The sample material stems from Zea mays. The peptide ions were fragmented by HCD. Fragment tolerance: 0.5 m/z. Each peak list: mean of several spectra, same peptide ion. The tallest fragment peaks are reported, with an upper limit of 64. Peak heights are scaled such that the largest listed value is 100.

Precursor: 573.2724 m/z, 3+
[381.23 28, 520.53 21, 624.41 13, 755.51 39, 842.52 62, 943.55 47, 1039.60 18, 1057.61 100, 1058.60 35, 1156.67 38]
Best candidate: YDGPEVNTSLAHSEAK
ID confidence: 0.90
Modifications: none | Chemical formula: C73H112N20O28 | Theoretical neutral mass: 1716.7955 Da | Share of listed intensity explained: 93% | Bonds covered: 5 of 15 | Order not fixed by the main ion series: Y1-E5, L10-K16
Annotation:
520.53	y10-18^2+
624.41	y6-18
755.51	y7
842.52	y8
943.55	y9
1039.60	y10-18
1057.61	y10
1058.60	y10 M+1
1156.67	y11